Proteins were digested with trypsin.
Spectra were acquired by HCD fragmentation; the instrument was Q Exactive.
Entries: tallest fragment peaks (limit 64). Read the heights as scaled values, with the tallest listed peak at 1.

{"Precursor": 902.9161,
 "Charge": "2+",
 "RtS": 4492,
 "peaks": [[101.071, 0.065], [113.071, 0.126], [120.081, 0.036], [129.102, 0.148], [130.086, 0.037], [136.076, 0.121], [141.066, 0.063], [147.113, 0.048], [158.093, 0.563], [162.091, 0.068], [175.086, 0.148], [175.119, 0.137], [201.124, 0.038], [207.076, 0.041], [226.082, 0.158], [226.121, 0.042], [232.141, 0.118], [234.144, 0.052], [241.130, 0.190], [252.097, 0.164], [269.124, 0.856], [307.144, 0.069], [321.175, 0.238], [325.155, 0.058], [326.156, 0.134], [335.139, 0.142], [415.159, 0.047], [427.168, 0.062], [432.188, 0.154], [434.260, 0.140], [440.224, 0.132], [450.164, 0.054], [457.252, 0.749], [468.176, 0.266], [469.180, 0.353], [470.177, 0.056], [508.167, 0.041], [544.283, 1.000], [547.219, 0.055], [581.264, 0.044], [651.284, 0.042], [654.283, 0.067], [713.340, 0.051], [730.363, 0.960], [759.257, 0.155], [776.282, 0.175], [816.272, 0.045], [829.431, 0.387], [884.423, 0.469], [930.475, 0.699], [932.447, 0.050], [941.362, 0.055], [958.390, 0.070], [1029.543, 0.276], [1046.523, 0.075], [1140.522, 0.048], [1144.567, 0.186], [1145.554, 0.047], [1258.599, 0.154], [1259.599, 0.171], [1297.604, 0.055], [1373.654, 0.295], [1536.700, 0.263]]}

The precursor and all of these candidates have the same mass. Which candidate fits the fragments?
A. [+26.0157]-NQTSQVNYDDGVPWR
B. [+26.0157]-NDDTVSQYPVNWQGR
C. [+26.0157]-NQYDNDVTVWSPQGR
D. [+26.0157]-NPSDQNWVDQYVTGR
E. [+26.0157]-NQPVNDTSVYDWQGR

C fits best. Matched b and y ion counts: 4 for A, 3 for B, 17 for C, 4 for D and 5 for E.

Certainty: 85%
Labelled peaks: 544.283 y5, 730.363 y6, 269.124 b2, 457.252 y4, 930.475 y8, 158.093 y1-NH3, 829.431 y7, 1373.654 y12, 1029.543 y9, 1536.700 y13, 241.130 a2, 1144.567 y10, 776.282 b6, 1259.599 y11 iso1, 252.097 b2-NH3, 759.257 b6-NH3, 432.188 b3, 1258.599 y11, 175.119 y1, 440.224 y4-NH3, 113.071 a1, 136.076 imm. Y, 232.141 y2, 958.390 b8-H2O, 101.071 imm. Q, 141.066 b1, 547.219 b4, 713.340 y6-NH3, 415.159 b3-NH3, 226.121 int(PQ), 508.167 int(YDND), 201.124 int(VT)